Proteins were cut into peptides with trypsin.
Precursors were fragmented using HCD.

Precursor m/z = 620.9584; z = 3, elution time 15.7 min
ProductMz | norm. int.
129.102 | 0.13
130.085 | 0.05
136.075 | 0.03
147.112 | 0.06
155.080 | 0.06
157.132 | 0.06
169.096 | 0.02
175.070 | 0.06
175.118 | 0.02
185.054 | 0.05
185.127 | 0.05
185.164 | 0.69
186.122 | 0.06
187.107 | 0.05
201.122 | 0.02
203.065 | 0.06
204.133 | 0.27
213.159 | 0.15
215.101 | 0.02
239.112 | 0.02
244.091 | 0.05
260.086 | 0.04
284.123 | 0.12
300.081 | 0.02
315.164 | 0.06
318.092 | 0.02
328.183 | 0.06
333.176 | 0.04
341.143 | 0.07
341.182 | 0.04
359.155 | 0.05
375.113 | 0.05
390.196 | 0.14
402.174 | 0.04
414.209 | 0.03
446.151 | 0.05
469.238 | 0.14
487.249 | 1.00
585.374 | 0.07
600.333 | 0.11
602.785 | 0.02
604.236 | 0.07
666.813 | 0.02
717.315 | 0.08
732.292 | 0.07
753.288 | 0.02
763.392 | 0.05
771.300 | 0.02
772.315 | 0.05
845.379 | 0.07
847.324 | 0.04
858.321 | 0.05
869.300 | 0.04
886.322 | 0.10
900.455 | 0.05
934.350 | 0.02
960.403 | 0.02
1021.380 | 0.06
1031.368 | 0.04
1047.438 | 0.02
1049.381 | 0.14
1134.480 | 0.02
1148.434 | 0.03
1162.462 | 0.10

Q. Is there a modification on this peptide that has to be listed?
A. None.

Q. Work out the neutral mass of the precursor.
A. 1859.853 Da, where the mass equals 3 times (m/z − 1.00728).

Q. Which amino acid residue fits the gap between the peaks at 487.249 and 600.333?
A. The gap comes to 113.084. The residue that fits is leucine or isoleucine (L/I), residue mass 113.084.

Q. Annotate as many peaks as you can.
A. y1-H2O (129.102), y1-NH3 (130.085), Y immonium (136.075), y1 (147.112), int(PG) (155.080), int(DS-CO) (175.070), int(DS-H2O) (185.054), a2 (185.164), y2-H2O (186.122), y2-NH3 (187.107), int(DS) (203.065), y2 (204.133), b2 (213.159), int(VD) (215.101), int(TH) (239.112), int(DGA) (244.091), int(SDG) (260.086), int(PGE) (284.123), int(DSD-H2O) (300.081), y3-H2O (315.164), int(DSD) (318.092), b3 (328.183), y3 (333.176), int(PGEG) (341.143), int(DSDG) (375.113), y4 (390.196), int(THY) (402.174), int(HYI) (414.209), y5-H2O (469.238), y5 (487.249), y6 (600.333), y7 (763.392), y8 (900.455)

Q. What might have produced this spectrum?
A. {"IVDSDGASDTHYIPGEGK": 0.99}

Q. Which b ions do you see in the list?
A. b2 and b3.

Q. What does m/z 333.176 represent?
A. Ion: y3. m/z: 333.176. Corresponds to the last 3 residues (EGK), charge 1+.

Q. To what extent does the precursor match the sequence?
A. Error in ppm: -0.2 (calculated m/z 620.9585).

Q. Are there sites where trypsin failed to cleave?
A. There are none.